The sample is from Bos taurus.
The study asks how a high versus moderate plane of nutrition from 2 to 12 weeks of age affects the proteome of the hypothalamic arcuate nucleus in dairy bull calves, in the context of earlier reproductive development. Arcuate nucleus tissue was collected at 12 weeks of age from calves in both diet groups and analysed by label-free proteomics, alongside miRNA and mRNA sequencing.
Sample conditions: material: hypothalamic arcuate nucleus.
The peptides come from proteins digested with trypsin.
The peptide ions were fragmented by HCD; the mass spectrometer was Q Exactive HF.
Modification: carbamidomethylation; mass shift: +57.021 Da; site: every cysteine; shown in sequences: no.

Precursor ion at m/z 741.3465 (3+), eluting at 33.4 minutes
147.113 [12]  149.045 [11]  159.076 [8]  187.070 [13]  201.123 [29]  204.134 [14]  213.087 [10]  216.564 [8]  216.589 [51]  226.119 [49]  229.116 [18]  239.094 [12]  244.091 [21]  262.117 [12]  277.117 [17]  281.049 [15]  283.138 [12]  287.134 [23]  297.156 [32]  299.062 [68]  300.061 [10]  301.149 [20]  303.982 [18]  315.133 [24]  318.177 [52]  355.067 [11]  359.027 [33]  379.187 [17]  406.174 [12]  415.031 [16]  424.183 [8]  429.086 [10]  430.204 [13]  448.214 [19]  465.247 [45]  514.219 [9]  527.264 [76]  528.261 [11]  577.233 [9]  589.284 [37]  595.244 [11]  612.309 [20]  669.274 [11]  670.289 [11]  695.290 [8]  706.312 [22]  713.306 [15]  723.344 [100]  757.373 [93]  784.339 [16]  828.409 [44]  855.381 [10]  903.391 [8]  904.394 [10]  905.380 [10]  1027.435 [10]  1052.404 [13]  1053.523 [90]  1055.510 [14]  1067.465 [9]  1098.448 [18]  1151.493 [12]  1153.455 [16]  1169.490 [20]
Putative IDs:
#1 GEGAPDAATEQAAPQAPAPSEEK | almost certain
Modifications: none
Formula: C92H144N26O38
Monoisotopic mass: 2221.0135 Da
Explained intensity: 44%
Taxon: Bos taurus
Assignments: 147.113 y1 | 159.076 a2 | 187.070 b2 | 226.119 internal GAP | 244.091 b3 | 287.134 a4 | 297.156 internal APQ | 315.133 b4 | 379.187 y7^2 | 465.247 internal PQAPA | 527.264 y10^2 | 589.284 y5 | 669.274 b8 | 757.373 y7 | 828.409 y8 | 1027.435 b11 | 1053.523 y10 | 1098.448 b12 | 1151.493 b13-18 | 1169.490 b13